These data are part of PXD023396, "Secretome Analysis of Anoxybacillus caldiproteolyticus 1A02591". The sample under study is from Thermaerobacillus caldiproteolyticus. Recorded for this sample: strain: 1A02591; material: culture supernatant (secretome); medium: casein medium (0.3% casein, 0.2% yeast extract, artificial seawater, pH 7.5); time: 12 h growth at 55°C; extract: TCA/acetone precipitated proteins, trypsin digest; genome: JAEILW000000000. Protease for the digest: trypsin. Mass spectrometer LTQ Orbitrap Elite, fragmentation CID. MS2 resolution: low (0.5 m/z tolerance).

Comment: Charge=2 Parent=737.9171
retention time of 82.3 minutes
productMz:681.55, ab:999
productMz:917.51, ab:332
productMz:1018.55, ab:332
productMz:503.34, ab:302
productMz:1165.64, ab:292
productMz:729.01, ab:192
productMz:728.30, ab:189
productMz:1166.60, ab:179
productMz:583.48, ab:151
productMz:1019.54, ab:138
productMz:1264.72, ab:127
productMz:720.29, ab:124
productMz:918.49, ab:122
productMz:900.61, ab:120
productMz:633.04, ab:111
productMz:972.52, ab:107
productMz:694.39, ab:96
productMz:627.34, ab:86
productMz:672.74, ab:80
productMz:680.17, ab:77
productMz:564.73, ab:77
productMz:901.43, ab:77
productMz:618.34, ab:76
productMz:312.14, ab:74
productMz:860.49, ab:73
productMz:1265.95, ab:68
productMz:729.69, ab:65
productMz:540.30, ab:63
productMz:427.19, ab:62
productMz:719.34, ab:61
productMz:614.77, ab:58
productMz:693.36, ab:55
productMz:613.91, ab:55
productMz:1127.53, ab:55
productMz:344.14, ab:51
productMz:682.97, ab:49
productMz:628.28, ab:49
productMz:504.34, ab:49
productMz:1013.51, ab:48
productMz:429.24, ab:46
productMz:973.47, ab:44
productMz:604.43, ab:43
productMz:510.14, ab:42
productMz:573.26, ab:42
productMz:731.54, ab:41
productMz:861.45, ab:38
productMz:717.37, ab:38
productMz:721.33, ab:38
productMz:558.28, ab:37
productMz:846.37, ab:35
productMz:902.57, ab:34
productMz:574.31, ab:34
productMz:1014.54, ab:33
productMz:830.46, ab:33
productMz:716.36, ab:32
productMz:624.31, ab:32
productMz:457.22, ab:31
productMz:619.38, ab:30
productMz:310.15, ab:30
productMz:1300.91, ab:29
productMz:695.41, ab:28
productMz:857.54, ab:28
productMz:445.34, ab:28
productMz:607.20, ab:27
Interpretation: IPVFTGELDSLKR
Estimated confidence: secure, 99%
Calculated monoisotopic mass: 1473.8191 Da; Source protein: Putative ABC transport system substrate-binding protein (HNR31_001954, A0A7W0BY26); Position in protein: 254-266; Measured neutral mass: 1473.820 Da; Order not fixed by the main ion series: S10-R13
Assigned peaks: y4 503.34, y5 618.34, y6 731.54, y7 860.49, y8 917.51, y9 1018.55, y10 1165.64, y10(2+) 583.48, y11 1264.72, y11(2+) 633.04, y12(2+) 681.55, b3 310.15, b4 457.22, b5 558.28, b8 857.54, b9 972.52, b5-18 540.30, a4 429.24, a7 716.36, p-18(2+) 729.01, y4+i 504.34, y5+i 619.38, y7+i 861.45, y8+i 918.49, b9+i 973.47, y9+i 1019.54, y10+i 1166.60